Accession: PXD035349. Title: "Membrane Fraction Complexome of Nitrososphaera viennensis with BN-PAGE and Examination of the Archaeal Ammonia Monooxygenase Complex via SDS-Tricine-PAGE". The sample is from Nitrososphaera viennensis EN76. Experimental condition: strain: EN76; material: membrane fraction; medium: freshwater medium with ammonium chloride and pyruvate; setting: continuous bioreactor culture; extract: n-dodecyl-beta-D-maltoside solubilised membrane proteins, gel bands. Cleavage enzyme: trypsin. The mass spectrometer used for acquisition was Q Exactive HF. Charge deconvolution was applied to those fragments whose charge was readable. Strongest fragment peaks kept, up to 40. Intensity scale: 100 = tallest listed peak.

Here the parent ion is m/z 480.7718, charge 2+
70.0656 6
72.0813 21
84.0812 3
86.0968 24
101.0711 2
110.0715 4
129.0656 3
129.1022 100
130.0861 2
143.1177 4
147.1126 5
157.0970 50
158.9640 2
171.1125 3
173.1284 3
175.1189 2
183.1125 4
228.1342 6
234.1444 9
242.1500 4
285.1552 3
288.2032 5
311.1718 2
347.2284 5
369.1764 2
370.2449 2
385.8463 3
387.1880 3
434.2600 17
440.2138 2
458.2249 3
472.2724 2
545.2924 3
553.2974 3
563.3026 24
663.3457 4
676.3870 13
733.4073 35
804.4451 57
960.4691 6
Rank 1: GVAGIESLSK (99%)
Molecular formula: C41H73N11O15; Monoisotopic mass: 959.5288 Da; Explained intensity: 88%; Bond coverage: 8 of 9; Protein: Large ribosomal subunit protein uL10 (rpl10p, A0A060HH77); Location: 77-86; Species: Nitrososphaera viennensis; Precursor neutral mass: 959.529 Da; Order taken from the database: G1-V2
Ions assigned: 129.1022: a2 | 804.4451: y8 | 157.0970: b2 | 733.4073: y7 | 563.3026: y5 | 86.0968: imm L/I | 72.0813: imm V | 434.2600: y4 | 676.3870: y6 | 234.1444: y2 | 228.1342: b3 | 347.2284: y3 | 147.1126: y1 | 143.1177: internal VA-CO | 242.1500: internal AGI | 171.1125: internal VA | 129.0656: internal AG | 387.1880: internal GIES | 84.0812: imm K-NH3 | 285.1552: b4 | 545.2924: y5-H2O | 101.0711: internal AG-CO | 130.0861: y1-NH3